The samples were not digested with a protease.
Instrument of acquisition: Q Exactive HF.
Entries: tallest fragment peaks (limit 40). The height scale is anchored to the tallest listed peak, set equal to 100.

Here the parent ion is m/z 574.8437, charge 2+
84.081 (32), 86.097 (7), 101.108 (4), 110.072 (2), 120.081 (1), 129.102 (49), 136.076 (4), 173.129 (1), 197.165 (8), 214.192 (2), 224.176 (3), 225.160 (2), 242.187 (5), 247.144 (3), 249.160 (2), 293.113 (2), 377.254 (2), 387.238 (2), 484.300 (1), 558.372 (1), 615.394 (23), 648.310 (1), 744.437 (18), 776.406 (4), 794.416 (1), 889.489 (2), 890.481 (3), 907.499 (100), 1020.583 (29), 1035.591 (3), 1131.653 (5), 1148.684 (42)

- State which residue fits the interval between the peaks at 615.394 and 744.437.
  Here the gap is 129.043, a match for glutamate (E) with its residue mass of 129.043.

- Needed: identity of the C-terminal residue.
  L/I = leucine or isoleucine.

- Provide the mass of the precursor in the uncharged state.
  1147.673 Da, found by subtracting 1.00728 from the m/z and multiplying the difference by 2.

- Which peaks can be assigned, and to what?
  558.372 = y5; 615.394 = y6; 744.437 = y7; 907.499 = y8; 1020.583 = y9; 242.187 = b2; 889.489 = b8; 224.176 = b2-H2O; 225.160 = b2-NH3; 387.238 = b3-H2O; 101.108 = a1; 214.192 = a2; 377.254 = a3; 1148.684 = prec; 293.113 = int YE; 84.081 = imm K-NH3; 86.097 = imm L/I; 136.076 = imm Y

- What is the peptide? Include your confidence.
  KIYEGAARKL
Certainty: 99%

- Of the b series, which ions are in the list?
  b2 and b8.

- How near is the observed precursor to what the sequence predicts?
  Calc. m/z 574.8429, error +1.3 ppm.